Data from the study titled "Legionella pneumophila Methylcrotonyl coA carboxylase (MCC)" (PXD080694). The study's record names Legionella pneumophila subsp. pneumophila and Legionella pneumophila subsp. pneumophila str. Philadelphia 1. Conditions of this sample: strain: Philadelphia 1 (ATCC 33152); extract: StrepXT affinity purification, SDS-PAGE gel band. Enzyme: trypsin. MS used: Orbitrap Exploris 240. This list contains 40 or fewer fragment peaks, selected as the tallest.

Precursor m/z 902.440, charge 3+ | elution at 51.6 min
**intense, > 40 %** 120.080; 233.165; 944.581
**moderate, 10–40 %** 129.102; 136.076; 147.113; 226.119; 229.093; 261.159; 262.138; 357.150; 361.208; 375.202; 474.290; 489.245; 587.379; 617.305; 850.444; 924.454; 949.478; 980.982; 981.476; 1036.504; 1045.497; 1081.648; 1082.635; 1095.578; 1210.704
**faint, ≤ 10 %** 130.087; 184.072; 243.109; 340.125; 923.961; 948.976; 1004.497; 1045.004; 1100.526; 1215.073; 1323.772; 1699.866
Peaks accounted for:
mz,ion
120.080,Imm-F
233.165,a2
944.581,y8
262.138,y2
261.159,b2
361.208,y3
981.476,y16²⁺+i
147.113,y1
1081.648,y9
587.379,y5
474.290,y4
229.093,internal NN
375.202,b3
980.982,y16²⁺
129.102,y1-H2O
850.444,y14²⁺
1036.504,y17-NH3²⁺
949.478,y16-CH4SO²⁺+i
1045.497,y17²⁺+i
357.150,internal NNQ
489.245,b4
1210.704,y10
617.305,b5
1100.526,y18-NH3²⁺
948.976,y16-CH4SO²⁺
1699.866,y14
243.109,internal NQ
130.087,y1-NH3
923.961,y15²⁺
1045.004,y17²⁺
1323.772,y11
Peptide call: FINNQQNM[Oxidation]SC[Carbamidomethyl]ELEHPFILLVDK
Chance of being right: 99%
PTMs: oxidation on M8 and carbamidomethylation on C10
Theoretical neutral mass: 2704.2989 Da
Bonds covered: 16 of 21
Protein's organism: Legionella pneumophila
Neutral mass: 2704.298 Da